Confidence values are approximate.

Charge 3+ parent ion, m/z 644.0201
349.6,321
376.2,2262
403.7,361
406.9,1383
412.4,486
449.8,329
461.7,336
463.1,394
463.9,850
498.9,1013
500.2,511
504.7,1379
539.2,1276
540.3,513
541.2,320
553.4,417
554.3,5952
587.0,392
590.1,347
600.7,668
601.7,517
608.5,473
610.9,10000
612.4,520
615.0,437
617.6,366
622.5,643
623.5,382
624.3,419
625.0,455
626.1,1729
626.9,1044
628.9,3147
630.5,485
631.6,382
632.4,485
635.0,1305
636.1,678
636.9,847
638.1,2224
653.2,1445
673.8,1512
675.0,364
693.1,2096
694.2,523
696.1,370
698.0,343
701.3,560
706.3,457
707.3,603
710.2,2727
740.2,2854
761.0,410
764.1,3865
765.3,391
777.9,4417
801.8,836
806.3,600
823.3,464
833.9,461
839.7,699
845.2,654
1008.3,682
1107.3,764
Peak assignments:
  376.2 y1 +K[+229.1629]
  539.2 y2 +Y
  653.2 y3 +N
  710.2 y4 +G
  823.3 y5 +L
  461.7 y6^2+ +V
  628.9 y9^2+ +TAY
  845.2 b5
  1008.3 b6 +Y
  504.7 b6^2+
  1107.3 b7 +V
  554.3 b7^2+
  610.9 b8^2+ +L
  777.9 b11^2+ +GNY
  638.1 prec-H2O^3+
  540.3 y2 isotope
Hits:
1. [+229.1629]-WQETAYVLGNYK[+229.1629] 0.99
Modified residues: a TMT 6/10/11-plex tag on the N-terminus and a TMT 6/10/11-plex tag on K12; Molecular formula: C85[13C]8H138N18[15N]2O24; Monoisotopic mass: 1929.0402 Da; Intensity explained: 52%; Bond coverage: 8 of 11; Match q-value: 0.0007; Protein: RING finger protein unkempt homolog (Unk, Q8BL48); Residues: 206-217; Taxon: Mus musculus

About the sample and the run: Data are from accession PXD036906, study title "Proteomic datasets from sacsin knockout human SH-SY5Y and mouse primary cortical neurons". The origin of the sample is Mus musculus. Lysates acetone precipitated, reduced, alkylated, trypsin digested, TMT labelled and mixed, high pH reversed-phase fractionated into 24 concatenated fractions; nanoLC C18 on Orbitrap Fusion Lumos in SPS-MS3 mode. Proteolysis was carried out with trypsin. Fragmentation mode: CID. Expect fragment mass errors of up to 0.5 m/z.